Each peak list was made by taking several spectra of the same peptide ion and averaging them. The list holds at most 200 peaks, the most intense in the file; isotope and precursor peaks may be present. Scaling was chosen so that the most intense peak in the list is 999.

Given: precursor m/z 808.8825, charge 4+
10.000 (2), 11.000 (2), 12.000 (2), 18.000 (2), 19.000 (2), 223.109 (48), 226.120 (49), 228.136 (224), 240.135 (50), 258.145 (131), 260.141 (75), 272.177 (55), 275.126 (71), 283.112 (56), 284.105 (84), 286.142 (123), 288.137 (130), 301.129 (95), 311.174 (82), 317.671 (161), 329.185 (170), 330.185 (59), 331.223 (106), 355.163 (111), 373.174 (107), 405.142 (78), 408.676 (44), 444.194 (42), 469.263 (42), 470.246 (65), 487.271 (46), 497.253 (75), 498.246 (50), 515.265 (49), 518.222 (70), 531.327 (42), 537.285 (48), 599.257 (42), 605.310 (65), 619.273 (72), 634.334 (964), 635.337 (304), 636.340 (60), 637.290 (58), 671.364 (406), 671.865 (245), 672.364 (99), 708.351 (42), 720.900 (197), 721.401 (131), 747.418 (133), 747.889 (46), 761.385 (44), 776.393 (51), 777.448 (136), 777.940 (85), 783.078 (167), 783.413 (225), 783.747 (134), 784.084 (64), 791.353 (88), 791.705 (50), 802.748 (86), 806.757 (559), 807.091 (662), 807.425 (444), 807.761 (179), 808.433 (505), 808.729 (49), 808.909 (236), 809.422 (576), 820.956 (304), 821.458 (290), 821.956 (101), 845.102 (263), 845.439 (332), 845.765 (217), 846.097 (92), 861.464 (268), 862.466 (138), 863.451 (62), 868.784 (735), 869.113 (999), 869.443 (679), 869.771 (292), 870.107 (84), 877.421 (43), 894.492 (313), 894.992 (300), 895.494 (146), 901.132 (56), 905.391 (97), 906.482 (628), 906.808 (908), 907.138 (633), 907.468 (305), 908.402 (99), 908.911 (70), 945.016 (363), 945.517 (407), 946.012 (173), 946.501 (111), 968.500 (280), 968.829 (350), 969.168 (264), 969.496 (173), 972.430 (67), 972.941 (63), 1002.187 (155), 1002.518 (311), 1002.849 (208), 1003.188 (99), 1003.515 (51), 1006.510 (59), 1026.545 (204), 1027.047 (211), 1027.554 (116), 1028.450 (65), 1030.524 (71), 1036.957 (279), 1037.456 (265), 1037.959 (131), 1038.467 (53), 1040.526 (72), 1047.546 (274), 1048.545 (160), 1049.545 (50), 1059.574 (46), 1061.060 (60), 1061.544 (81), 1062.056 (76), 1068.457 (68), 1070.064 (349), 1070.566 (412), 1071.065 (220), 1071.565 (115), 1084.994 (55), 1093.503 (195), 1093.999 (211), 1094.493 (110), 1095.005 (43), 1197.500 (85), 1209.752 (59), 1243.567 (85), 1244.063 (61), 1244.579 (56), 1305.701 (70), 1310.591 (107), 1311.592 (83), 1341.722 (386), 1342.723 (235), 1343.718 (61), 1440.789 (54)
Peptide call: HHDQQSTAYELKDFDQEIWNIPQAYR (confidence 0.99)
PTMs: none
Calculated mass: 3231.5010 Da
Matched intensity: 20%
Bond coverage: 13 of 25
Peak assignments: {"275.13": "b2", "317.67": "y5 2+", "408.68": "b7-H2O 2+", "444.19": "b8-H2O 2+", "537.29": "y4", "599.26": "b10 2+", "634.33": "y5", "635.34": "y5 isotope", "636.34": "y5 2nd isotope", "747.42": "y6", "791.35": "b19 3+", "861.46": "y7", "862.47": "y7 isotope", "905.39": "b8", "908.40": "b15 2+", "908.91": "b15 2+ isotope", "972.43": "b16 2+", "972.94": "b16 2+ isotope", "1028.45": "b17-NH3 2+", "1030.52": "y8-NH3", "1036.96": "b17 2+", "1037.46": "b17 2+ isotope", "1037.96": "b17 2+ 2nd isotope", "1038.47": "b17 2+ 3rd isotope", "1047.55": "y8", "1048.55": "y8 isotope", "1049.55": "y8 2nd isotope", "1068.46": "b9", "1084.99": "b18-NH3 2+", "1093.50": "b18 2+", "1094.00": "b18 2+ isotope", "1094.49": "b18 2+ 2nd isotope", "1095.01": "b18 2+ 3rd isotope", "1197.50": "b10", "1243.57": "b20 2+", "1244.06": "b20 2+ isotope", "1244.58": "b20 2+ 2nd isotope", "1310.59": "b11", "1311.59": "b11 isotope"}

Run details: The sample was obtained from Escherichia coli. Fragmentation by HCD.